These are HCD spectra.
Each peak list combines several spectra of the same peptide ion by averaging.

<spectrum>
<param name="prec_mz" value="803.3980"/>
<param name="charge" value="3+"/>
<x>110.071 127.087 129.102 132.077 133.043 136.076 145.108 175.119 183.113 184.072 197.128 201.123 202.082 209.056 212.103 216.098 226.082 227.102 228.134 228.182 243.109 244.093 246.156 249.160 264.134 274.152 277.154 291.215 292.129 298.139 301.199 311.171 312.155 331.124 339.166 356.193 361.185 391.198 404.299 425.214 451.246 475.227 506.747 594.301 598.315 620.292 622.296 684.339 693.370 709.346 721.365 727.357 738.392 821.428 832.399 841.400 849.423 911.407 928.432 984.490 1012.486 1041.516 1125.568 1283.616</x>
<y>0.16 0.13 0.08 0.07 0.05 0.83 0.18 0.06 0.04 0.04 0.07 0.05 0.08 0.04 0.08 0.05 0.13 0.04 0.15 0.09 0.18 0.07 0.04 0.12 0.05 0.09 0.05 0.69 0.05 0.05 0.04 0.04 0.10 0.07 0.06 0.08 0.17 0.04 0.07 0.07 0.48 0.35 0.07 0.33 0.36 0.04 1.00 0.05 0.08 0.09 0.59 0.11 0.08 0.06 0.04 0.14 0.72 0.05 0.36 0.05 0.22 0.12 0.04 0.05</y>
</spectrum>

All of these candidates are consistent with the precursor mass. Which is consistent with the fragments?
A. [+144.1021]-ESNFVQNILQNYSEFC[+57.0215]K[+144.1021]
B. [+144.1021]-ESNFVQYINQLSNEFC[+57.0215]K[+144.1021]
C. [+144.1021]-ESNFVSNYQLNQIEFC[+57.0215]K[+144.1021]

B, peptide [+144.1021]-ESNFVQYINQLSNEFC[+57.0215]K[+144.1021]. b and y ions with a match: 10 for A, 16 for B and 9 for C.

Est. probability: 0.99
Fragment matches:
* 133.043 = imm(C(cam))
* 136.076 = imm(Y)
* 145.108 = tag ion
* 183.113 = int LS-H2O
* 184.072 = int SN-H2O
* 201.123 = int LS
* 202.082 = int SN
* 216.098 = int NE-CO
* 226.082 = int NE-H2O
* 228.134 = int VQ
* 243.109 = int NQ
* 244.093 = int NE
* 246.156 = a1
* 249.160 = int YI-CO
* 264.134 = int QY-CO
* 274.152 = b1
* 277.154 = int YI
* 291.215 = y1
* 292.129 = int QY
* 331.124 = int SNE
* 356.193 = int INQ
* 361.185 = b2
* 391.198 = int VQY
* 451.246 = y2
* 475.227 = b3
* 594.301 = a4
* 598.315 = y3
* 622.296 = b4
* 693.370 = a5
* 709.346 = y4-H2O
* 721.365 = b5
* 727.357 = y4
* 821.428 = a6
* 832.399 = b6-NH3
* 841.400 = y5
* 849.423 = b6
* 911.407 = y6-NH3
* 928.432 = y6
* 984.490 = a7
* 1012.486 = b7
* 1041.516 = y7
* 1125.568 = b8
* 1283.616 = y9